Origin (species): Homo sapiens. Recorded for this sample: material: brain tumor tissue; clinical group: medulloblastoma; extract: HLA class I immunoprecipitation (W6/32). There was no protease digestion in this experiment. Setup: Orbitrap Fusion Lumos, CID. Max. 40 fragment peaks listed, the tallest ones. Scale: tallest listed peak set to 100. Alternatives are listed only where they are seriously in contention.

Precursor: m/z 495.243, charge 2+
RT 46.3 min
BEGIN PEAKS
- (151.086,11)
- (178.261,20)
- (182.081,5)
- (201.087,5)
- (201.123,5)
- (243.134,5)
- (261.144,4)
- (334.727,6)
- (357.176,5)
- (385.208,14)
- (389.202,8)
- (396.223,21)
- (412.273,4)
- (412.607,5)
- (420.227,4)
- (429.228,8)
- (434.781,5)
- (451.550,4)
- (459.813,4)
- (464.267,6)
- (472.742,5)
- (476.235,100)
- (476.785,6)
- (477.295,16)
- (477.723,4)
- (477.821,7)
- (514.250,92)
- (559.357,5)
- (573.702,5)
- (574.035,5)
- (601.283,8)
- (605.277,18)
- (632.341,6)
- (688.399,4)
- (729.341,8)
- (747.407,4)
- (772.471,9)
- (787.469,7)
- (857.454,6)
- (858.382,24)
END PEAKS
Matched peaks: 201.087 = b2, 243.134 = y2-H2O, 261.144 = y2, 385.208 = b4, 389.202 = y3, 476.235 = y4, 514.250 = b5, 601.283 = b6, 605.277 = y5, 729.341 = b7, 858.382 = b8
Rank 1: AEALESQEL - very high
PTMs: none
Chemical formula: C41H68N10O18
Theoretical neutral mass: 988.4713 Da
Cleavages seen: 6 of 8
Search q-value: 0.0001
Protein: Alpha-2-macroglobulin (A2M, P01023)
Protein positions: 874-882
Organism: Homo sapiens
Observed mass: 988.471 Da
Order not shown by the fragments: A1-E2, A3-L4